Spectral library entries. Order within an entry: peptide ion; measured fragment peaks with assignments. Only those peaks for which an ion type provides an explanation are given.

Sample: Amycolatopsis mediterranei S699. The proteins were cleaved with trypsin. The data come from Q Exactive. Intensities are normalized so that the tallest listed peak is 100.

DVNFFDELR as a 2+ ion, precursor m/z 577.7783
BEGIN PEAKS
86.097|13.8% (imm L/I)
88.040|11.2% (a1)
120.081|7.3% (imm F)
175.120|9.8% (y1)
187.107|100.0% (a2)
215.102|24.0% (b2)
329.147|8.2% (b3)
417.241|9.9% (y3)
532.268|25.9% (y4)
679.337|54.6% (y5)
826.406|32.9% (y6)
923.413|22.3% (y7-NH3)
940.444|44.8% (y7)
END PEAKS
ID confidence: 99%

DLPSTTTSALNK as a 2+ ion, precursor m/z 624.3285
BEGIN PEAKS
86.097|12.9% (imm L/I)
129.102|20.1% (y1-H2O)
130.086|2.4% (y1-NH3)
147.112|8.4% (y1)
157.097|19.4% (int(PS-CO))
167.081|3.6% (int(PS-H2O))
185.092|30.0% (int(PS))
201.123|75.1% (a2)
229.118|12.8% (b2)
243.143|2.1% (y2-H2O)
244.130|3.1% (y2-NH3)
261.156|14.5% (y2)
268.130|13.0% (int(PST-H2O))
286.138|2.4% (int(PST))
374.239|3.8% (y3)
445.274|3.9% (y4)
501.268|8.9% (y10-H2O++)
510.271|100.0% (y10++)
532.309|11.5% (y5)
633.350|15.7% (y6)
734.404|24.2% (y7)
835.450|38.1% (y8)
905.462|2.4% (y9-NH3)
922.483|52.1% (y9)
1019.535|36.8% (y10)
END PEAKS
ID confidence: 99%

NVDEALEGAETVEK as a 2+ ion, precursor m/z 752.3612
BEGIN PEAKS
129.102|4.1% (y1-H2O)
130.086|2.0% (y1-NH3)
147.113|3.6% (y1)
186.124|100.0% (a2)
201.086|3.7% (int(EA))
201.123|7.5% (int(TV))
214.119|44.1% (b2)
245.076|11.1% (int(DE))
258.143|7.3% (y2-H2O)
276.154|8.9% (y2)
312.117|2.9% (b3-NH3)
316.113|19.4% (int(DEA))
329.144|13.6% (b3)
375.223|3.6% (y3)
429.195|2.8% (int(DEAL))
458.190|7.7% (b4)
476.273|13.1% (y4)
501.228|2.7% (a5)
529.226|8.6% (b5)
588.299|17.9% (y11++)
605.308|7.0% (y5)
625.283|3.0% (b6-NH3)
642.306|3.8% (b6)
676.353|2.6% (y6)
733.374|39.7% (y7)
844.398|4.3% (y8-H2O)
862.415|33.5% (y8)
975.496|31.9% (y9)
1046.530|23.1% (y10)
1175.572|10.7% (y11)
1290.604|39.4% (y12)
END PEAKS
ID confidence: 99%